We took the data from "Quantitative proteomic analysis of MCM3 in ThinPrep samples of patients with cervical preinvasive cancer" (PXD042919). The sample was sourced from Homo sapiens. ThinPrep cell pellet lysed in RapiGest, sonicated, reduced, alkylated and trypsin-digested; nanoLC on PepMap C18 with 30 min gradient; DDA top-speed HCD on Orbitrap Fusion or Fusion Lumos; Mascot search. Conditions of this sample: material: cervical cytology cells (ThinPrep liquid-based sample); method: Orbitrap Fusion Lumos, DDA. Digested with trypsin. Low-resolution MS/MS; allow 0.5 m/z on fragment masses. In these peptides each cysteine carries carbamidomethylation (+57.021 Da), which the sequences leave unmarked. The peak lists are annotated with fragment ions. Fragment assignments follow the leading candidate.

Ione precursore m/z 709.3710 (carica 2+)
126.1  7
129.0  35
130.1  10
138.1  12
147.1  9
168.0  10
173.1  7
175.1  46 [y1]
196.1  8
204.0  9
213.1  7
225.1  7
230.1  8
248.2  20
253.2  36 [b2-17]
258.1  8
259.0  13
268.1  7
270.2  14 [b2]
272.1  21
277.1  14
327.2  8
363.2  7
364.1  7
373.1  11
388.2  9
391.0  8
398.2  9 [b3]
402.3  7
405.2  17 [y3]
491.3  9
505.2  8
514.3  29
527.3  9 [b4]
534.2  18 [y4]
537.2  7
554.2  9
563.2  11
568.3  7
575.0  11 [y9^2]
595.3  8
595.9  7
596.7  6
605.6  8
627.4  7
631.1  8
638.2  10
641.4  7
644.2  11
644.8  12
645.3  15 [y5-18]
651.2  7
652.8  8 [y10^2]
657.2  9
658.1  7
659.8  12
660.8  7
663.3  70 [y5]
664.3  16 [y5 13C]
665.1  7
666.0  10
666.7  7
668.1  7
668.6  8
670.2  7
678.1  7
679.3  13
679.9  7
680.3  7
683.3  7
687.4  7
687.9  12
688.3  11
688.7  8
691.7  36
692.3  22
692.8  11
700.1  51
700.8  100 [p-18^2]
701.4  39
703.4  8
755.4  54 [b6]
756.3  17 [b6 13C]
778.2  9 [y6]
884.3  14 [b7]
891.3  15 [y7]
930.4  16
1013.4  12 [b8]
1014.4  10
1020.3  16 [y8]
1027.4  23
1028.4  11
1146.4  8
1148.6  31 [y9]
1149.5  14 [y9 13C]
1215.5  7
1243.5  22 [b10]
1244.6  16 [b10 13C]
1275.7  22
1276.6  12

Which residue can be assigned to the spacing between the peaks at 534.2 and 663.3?
Difference 129.1, in line with glutamate (E) (residue mass 129.0).

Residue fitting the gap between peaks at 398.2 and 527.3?
The gap amounts to 129.1; the matching residue is glutamate (E) at residue mass 129.0.

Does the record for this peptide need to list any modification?
Nope.

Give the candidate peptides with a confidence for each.
IRKELDEETER - 0.90